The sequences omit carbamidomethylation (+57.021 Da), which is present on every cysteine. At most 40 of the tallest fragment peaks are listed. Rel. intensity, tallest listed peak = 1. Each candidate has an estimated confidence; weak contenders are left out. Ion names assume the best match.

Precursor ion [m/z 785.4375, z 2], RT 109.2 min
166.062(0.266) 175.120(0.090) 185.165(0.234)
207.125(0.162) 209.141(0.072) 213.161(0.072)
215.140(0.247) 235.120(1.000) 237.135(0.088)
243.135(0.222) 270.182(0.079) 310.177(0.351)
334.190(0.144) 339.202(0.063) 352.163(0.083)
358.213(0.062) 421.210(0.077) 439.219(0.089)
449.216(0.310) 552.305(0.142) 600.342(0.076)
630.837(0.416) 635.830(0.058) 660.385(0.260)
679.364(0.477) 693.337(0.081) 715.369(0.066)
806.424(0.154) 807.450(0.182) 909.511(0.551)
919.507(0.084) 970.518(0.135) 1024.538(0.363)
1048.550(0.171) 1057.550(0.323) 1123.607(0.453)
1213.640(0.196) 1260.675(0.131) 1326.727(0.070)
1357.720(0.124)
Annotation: 185.165 [a2], 207.125 [int. PH-CO], 209.141 [int. HV-CO], 213.161 [b2], 215.140 [int. LE-CO], 235.120 [int. PH], 237.135 [int. HV], 243.135 [int. LE], 310.177 [y2], 334.190 [int. VPH], 352.163 [int. HVD], 358.213 [int. PFI], 421.210 [y3-H2O], 439.219 [y3], 449.216 [int. PHVD], 552.305 [y4], 600.342 [int. PFILE], 630.837 [y10++], 679.364 [y11++], 693.337 [int. PHVDPF], 909.511 [y7], 1024.538 [y8], 1123.607 [y9], 1357.720 [y11]
Peptide matches:
  LVPHVDPFILEYK | 99%
Modifications: none
Molecular formula: C77H116N16O19
Theoretical neutral mass: 1568.8603 Da
Share of listed intensity explained: 72%
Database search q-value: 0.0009
Order taken from the database: L1-V2, P7-I9, Y12-K13

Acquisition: The sample comes from Bombyx mori. Sample conditions: material: whole animal; time: pupa, day 3 post-pupation; stage: pupa. Cleaved with trypsin. For these measurements the instrument was Orbitrap Exploris 480 and fragmentation was done by HCD.